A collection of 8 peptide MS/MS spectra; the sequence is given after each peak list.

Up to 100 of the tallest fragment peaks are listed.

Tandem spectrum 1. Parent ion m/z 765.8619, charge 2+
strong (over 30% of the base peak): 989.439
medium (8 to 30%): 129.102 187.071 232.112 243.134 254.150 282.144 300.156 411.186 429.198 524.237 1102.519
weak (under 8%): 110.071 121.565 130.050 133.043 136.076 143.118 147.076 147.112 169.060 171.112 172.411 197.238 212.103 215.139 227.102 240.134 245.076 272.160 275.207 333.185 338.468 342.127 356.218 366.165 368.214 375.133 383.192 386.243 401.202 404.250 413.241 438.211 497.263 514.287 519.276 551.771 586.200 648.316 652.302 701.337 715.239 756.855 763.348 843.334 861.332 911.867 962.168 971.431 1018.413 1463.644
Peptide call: EGLELPEDEDEKK
Assignment confidence: secure
Could also be: nothing close
Formula: C64H103N15O28; Cleavages seen: 11 of 12; Neutral mass: 1529.709 Da
Assignments:
147.11  y1
275.21  y2
404.25  y3
519.28  y4
648.32  y5
763.35  y6
989.44  y8
1102.52  y9
551.77  y9++
701.34  y12++
187.07  b2
300.16  b3
429.20  b4
129.10  y1-H2O
386.24  y3-H2O
971.43  y8-H2O
169.06  b2-H2O
282.14  b3-H2O
411.19  b4-H2O
272.16  a3
401.20  a4
756.86  precursor-H2O++
143.12  GL-CO internal
171.11  GL internal
215.14  LE-CO internal
227.10  PE internal
243.13  LE internal
245.08  ED internal
342.13  PED internal
356.22  LEL internal
413.24  GLEL internal
586.20  PEDED internal
715.24  PEDEDE internal

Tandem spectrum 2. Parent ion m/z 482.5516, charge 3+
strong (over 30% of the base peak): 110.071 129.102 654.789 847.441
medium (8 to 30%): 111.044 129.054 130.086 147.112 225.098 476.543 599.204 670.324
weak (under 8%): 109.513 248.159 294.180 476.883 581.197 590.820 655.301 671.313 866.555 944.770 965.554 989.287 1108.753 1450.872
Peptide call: HSSDGDWRGEATK
Assignment confidence: probable
Could also be: nothing close
Formula: C59H88N20O23; Cleavages seen: 5 of 12; Neutral mass: 1444.633 Da
Assignments:
147.11  y1
248.16  y2
847.44  y7
654.79  y12++
225.10  b2
599.20  b6
129.10  y1-H2O
130.09  y1-NH3
581.20  b6-H2O
476.54  precursor-H2O+++
110.07  immonium H

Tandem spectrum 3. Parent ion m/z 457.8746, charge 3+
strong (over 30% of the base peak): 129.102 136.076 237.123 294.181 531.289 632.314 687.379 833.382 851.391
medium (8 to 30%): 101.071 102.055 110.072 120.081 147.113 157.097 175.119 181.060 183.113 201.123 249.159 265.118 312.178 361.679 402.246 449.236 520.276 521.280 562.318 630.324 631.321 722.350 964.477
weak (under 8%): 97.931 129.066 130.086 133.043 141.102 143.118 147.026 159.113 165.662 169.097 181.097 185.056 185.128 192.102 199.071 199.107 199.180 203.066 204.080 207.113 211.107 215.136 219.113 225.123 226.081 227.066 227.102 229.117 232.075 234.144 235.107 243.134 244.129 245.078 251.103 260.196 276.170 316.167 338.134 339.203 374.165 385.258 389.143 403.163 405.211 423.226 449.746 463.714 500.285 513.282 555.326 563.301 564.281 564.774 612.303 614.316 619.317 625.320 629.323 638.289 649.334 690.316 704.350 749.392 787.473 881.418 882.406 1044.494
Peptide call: EDYIEC(+57.02)LHHR
Assignment confidence: secure
Could also be: nothing close
Formula: C58H86N18O19S; Cleavages seen: 8 of 9; Neutral mass: 1370.602 Da
Assignments:
175.12  y1
312.18  y2
449.24  y3
225.12  y3++
562.32  y4
722.35  y5
361.68  y5++
851.39  y6
964.48  y7
564.28  y8++
245.08  b2
833.38  y6-H2O
227.07  b2-H2O
102.06  a1
403.16  IEC(+57.02) internal
110.07  immonium H
133.04  immonium C(cam)
136.08  immonium Y

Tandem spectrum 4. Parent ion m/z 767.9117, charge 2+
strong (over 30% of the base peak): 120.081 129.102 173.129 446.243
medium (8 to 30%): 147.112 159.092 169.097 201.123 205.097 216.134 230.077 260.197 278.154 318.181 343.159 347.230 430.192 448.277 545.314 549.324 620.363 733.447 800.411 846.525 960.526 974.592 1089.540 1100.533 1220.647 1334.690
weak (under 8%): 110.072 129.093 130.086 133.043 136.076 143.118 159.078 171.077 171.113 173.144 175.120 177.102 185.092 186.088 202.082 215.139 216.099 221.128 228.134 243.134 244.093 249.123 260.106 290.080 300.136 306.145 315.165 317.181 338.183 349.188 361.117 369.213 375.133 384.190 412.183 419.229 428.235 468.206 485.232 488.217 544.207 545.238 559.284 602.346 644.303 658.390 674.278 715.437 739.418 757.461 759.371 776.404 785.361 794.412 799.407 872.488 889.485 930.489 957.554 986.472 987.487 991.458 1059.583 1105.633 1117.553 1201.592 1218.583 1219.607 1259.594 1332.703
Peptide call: SLNDMQLLATTSKL
Assignment confidence: secure
Could also be: nothing close
Formula: C65H115N17O23S; Cleavages seen: 11 of 13; Neutral mass: 1533.809 Da
Assignments:
260.20  y2
347.23  y3
448.28  y4
549.32  y5
620.36  y6
733.45  y7
846.53  y8
974.59  y9
1105.63  y10
1220.65  y11
1334.69  y12
201.12  b2
315.17  b3
430.19  b4
602.35  y6-H2O
715.44  y7-H2O
957.55  y9-NH3
412.18  b4-H2O
544.21  b5-NH3
785.36  b7-NH3
173.13  a2
317.18  TSK internal
343.16  LND internal
361.12  NDM internal
375.13  DMQ internal
488.22  DMQL internal

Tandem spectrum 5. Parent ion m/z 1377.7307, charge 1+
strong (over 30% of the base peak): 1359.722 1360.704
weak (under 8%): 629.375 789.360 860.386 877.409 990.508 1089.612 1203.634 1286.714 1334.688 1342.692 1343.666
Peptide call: QC(+57.02)FLSLGALVNR
Assignment confidence: probable
Could also be: nothing close
Formula: C60H100N18O17S; Cleavages seen: 4 of 11; Neutral mass: 1376.723 Da
Assignments:
629.38  y6
877.41  b8
990.51  b9
1203.63  b11
789.36  b7-NH3
860.39  b8-NH3
1359.72  precursor-H2O
1360.70  precursor-NH3

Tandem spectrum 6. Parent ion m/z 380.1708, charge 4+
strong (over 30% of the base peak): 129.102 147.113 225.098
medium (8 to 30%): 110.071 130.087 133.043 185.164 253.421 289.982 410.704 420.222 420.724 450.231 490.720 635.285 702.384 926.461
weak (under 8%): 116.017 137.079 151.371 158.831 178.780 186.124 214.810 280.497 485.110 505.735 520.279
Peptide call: KYDMC(+57.02)GKTEEEK
Assignment confidence: probable
Could also be: nothing close
Formula: C62H100N16O24S2; Cleavages seen: 4 of 11; Neutral mass: 1516.654 Da
Assignments:
147.11  y1
635.29  y5
410.70  y7++
490.72  y8++
129.10  y1-H2O
130.09  y1-NH3
133.04  immonium C(cam)

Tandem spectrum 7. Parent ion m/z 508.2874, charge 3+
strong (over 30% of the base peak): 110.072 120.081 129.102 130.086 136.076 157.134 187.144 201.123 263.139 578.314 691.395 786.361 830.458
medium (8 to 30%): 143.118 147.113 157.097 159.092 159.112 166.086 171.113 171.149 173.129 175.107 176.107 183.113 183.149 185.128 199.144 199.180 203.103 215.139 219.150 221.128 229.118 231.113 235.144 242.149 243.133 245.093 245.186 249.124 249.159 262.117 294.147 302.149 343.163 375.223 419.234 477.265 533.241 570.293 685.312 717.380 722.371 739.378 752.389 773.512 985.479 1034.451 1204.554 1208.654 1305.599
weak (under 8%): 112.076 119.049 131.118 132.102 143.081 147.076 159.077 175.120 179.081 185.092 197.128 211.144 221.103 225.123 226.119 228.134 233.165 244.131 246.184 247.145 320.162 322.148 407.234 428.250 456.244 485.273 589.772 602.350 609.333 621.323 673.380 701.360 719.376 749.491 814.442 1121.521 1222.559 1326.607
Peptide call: FTAVVGSGLLTGSSVK
Assignment confidence: secure
Could also be: nothing close
Formula: C68H115N17O22; Cleavages seen: 9 of 15; Neutral mass: 1521.840 Da
Assignments:
147.11  y1
246.18  y2
477.27  y5
578.31  y6
691.40  y7
602.35  y13++
249.12  b2
320.16  b3
419.23  b4
719.38  b8
129.10  y1-H2O
130.09  y1-NH3
673.38  y7-H2O
231.11  b2-H2O
302.15  b3-H2O
701.36  b8-H2O
814.44  b9-H2O
221.13  a2
226.12  VGS-H2O internal
244.13  VGS internal
120.08  immonium F

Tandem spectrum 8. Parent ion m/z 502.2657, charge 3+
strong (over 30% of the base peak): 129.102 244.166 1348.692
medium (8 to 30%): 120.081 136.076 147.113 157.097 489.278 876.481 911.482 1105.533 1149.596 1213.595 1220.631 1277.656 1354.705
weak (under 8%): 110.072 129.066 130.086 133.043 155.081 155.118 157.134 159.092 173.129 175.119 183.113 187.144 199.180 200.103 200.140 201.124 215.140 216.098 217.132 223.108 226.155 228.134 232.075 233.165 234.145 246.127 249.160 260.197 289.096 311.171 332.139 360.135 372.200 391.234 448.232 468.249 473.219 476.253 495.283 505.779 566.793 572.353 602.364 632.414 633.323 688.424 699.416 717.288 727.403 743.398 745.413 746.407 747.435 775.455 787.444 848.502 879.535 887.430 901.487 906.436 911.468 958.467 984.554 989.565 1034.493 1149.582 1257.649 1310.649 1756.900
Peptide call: GVAGAC(+57.02)LEDKLFPK
Assignment confidence: secure
Could also be: nothing close
Formula: C67H109N17O20S; Cleavages seen: 11 of 13; Neutral mass: 1503.775 Da
Assignments:
147.11  y1
244.17  y2
391.23  y3
632.41  y5
747.44  y6
876.48  y7
989.57  y8
495.28  y8++
1149.60  y9
1220.63  y10
1277.66  y11
1348.69  y12
157.10  b2
228.13  b3
130.09  y1-NH3
226.16  y2-H2O
566.79  y9-NH3++
129.10  a2
200.14  a3
129.07  AG internal
200.10  AGA internal
232.08  AC(+57.02) internal
289.10  GAC(+57.02) internal
360.14  AGAC(+57.02) internal
120.08  immonium F
133.04  immonium C(cam)

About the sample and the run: Sampled organism(s): Nematostella vectensis. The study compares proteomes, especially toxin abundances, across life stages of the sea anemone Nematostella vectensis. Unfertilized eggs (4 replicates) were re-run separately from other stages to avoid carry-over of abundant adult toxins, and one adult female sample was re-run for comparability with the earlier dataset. The proteins were cleaved with trypsin. The measurements were made on Q Exactive. Peaks come from MaxQuant's processed lists, in which most multiply charged fragments are given as 1+.